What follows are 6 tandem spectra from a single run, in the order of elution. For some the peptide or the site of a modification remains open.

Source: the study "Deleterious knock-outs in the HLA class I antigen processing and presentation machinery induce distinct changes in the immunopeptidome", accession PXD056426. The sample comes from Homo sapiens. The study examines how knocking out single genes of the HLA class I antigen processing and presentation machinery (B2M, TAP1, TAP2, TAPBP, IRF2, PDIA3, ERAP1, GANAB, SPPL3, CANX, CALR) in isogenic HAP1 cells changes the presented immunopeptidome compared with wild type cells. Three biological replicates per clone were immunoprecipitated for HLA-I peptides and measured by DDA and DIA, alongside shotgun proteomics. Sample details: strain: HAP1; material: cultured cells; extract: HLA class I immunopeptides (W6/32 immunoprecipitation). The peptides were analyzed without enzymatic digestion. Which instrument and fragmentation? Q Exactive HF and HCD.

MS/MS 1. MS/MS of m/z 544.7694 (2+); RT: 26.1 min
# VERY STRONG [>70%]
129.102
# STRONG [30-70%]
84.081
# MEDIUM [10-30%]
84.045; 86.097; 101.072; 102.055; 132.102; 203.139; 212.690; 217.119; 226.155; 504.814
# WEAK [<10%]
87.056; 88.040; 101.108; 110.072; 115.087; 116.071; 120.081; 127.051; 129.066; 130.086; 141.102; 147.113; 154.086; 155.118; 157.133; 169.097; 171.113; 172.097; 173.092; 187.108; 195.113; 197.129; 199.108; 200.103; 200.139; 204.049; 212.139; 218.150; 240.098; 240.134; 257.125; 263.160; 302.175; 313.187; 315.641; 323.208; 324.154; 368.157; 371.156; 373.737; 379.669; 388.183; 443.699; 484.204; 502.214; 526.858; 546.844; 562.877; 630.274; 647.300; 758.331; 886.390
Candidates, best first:
1. KEDEQQQAL (99%)
Elemental formula: C44H73N13O19; Share of listed intensity explained: 43%; Measured neutral mass: 1087.524 Da; Order not shown by the fragments: K1-E4
Peak identities:
m/z 132.102: y(1)
m/z 203.139: y(2)
m/z 502.214: b(4)
m/z 630.274: b(5)
m/z 315.641: b(5) 2+
m/z 758.331: b(6)
m/z 379.669: b(6) 2+
m/z 886.390: b(7)
m/z 443.699: b(7) 2+
m/z 313.187: y(3)-H2O
m/z 240.134: b(2)-H2O
m/z 484.204: b(4)-H2O
m/z 371.156: b(6)-NH3 2+
m/z 101.108: a(1)
m/z 84.045: Imm-E-H2O
m/z 84.081: Imm-K-NH3
m/z 86.097: Imm-L/I
m/z 88.040: Imm-D
m/z 101.072: Imm-Q
m/z 102.055: Imm-E

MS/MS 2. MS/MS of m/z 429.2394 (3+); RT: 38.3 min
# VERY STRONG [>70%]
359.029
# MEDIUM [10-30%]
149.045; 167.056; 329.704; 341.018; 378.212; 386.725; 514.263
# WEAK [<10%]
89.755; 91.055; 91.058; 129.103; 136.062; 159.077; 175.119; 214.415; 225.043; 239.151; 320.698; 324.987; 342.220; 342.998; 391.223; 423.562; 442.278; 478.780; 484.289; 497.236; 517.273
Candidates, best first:
1. REIDVRIDRN (35%)
2. REIDVRLDRN (25%)
The I/L forms fit the peaks equally well.
Measured neutral mass: 1284.696 Da
Peak identities (first sequence):
m/z 517.273: y(4)
m/z 386.725: y(6) 2+
m/z 514.263: b(4)
m/z 378.212: y(6)-NH3 2+
m/z 497.236: b(4)-NH3
m/z 423.562: parent-NH3 3+
m/z 484.289: IDVR internal

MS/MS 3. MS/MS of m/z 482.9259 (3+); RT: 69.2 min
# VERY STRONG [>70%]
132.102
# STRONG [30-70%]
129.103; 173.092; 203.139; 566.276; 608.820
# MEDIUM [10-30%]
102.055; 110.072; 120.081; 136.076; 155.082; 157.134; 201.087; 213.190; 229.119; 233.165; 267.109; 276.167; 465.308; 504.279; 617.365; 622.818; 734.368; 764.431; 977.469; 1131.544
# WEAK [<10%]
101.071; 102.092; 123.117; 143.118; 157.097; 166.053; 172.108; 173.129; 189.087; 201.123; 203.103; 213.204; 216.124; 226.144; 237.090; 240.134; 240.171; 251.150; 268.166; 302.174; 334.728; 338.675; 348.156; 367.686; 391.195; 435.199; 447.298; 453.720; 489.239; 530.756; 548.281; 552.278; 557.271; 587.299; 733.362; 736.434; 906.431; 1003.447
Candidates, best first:
1. KEVDRYDAPGIAL (90%)
Elemental formula: C64H103N17O21; Share of listed intensity explained: 37%; Measured neutral mass: 1445.756 Da; Order not shown by the fragments: K1-D7, P9-G10
Peak identities:
m/z 132.102: y(1)
m/z 203.139: y(2)
m/z 906.431: b(7)
m/z 453.720: b(7) 2+
m/z 977.469: b(8)
m/z 489.239: b(8) 2+
m/z 1131.544: b(10)
m/z 566.276: b(10) 2+
m/z 622.818: b(11) 2+
m/z 240.134: b(2)-H2O
m/z 557.271: b(10)-H2O 2+
m/z 268.166: PGI internal
m/z 435.199: DRY internal
m/z 102.055: Imm-E
m/z 136.076: Imm-Y

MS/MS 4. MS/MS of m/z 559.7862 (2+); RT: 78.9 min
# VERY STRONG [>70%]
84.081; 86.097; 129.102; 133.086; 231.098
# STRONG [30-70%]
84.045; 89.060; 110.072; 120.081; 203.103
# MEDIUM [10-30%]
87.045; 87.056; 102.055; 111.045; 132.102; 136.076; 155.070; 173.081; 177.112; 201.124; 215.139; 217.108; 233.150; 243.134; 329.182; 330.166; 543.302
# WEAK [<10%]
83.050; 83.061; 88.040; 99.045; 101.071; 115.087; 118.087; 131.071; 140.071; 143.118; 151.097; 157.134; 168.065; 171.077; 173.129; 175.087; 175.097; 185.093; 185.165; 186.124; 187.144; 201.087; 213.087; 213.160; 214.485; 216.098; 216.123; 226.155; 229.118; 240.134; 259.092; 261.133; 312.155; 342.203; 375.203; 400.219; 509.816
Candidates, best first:
1. TEVLEEANTL (90%)
Elemental formula: C47H79N11O20; Share of listed intensity explained: 34%; Measured neutral mass: 1117.558 Da; Order not shown by the fragments: T1-E2, L4-N8
Peak identities:
m/z 132.102: y(1)
m/z 233.150: y(2)
m/z 231.098: b(2)
m/z 330.166: b(3)
m/z 215.139: y(2)-H2O
m/z 329.182: y(3)-H2O
m/z 400.219: y(4)-H2O
m/z 213.087: b(2)-H2O
m/z 312.155: b(3)-H2O
m/z 203.103: a(2)
m/z 342.203: EVL internal
m/z 84.045: Imm-E-H2O
m/z 86.097: Imm-L/I
m/z 87.056: Imm-N
m/z 102.055: Imm-E

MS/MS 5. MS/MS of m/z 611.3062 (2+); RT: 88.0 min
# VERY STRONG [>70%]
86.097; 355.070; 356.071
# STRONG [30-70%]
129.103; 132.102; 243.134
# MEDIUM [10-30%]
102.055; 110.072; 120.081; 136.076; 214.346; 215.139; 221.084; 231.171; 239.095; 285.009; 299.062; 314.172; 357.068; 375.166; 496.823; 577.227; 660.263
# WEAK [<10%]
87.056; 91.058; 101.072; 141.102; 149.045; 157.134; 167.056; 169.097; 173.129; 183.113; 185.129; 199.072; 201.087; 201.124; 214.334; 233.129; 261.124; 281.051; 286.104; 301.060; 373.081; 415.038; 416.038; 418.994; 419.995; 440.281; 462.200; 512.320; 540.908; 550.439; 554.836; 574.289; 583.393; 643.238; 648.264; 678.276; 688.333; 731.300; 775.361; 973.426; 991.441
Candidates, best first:
1. LEAPYNSDTVL (99%)
Elemental formula: C54H84N12O20; Share of listed intensity explained: 38%; Measured neutral mass: 1220.598 Da; Order not shown by the fragments: L1-E2, P4-Y5, D8-T9
Peak identities:
m/z 132.102: y(1)
m/z 231.171: y(2)
m/z 243.134: b(2)
m/z 314.172: b(3)
m/z 574.289: b(5)
m/z 688.333: b(6)
m/z 775.361: b(7)
m/z 991.441: b(9)
m/z 973.426: b(9)-H2O
m/z 215.139: a(2)
m/z 375.166: PYN internal
m/z 462.200: PYNS internal
m/z 577.227: PYNSD internal
m/z 678.276: PYNSDT internal
m/z 86.097: Imm-L/I
m/z 87.056: Imm-N
m/z 102.055: Imm-E
m/z 136.076: Imm-Y

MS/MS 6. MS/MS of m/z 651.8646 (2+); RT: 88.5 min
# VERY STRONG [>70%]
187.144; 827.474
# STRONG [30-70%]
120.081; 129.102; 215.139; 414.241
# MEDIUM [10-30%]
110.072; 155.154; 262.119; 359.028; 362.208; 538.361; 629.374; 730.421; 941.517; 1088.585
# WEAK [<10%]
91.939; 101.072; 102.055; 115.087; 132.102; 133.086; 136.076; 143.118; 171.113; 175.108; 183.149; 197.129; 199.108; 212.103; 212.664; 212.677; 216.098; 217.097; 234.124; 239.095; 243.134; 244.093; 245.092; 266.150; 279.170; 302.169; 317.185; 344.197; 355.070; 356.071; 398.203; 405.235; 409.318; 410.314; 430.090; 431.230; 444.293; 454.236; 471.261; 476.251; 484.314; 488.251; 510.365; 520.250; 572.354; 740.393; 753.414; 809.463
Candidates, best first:
1. TLFNPTGGARLGV (99%)
Elemental formula: C58H95N17O17; Share of listed intensity explained: 68%; Measured neutral mass: 1301.715 Da; Order not shown by the fragments: T1-L2, G8-A9, R10-L11, G12-V13
Peak identities:
m/z 175.108: y(2)
m/z 444.293: y(4)
m/z 572.354: y(6)
m/z 629.374: y(7)
m/z 730.421: y(8)
m/z 827.474: y(9)
m/z 414.241: y(9) 2+
m/z 941.517: y(10)
m/z 471.261: y(10) 2+
m/z 1088.585: y(11)
m/z 215.139: b(2)
m/z 362.208: b(3)
m/z 476.251: b(4)
m/z 809.463: y(9)-H2O
m/z 405.235: y(9)-H2O 2+
m/z 197.129: b(2)-H2O
m/z 344.197: b(3)-H2O
m/z 187.144: a(2)
m/z 143.118: LG-CO internal
m/z 171.113: LG internal
m/z 199.108: PT internal
m/z 212.103: NP internal
m/z 216.098: TGG internal
m/z 234.124: FN-CO internal
m/z 262.119: FN internal
m/z 120.081: Imm-F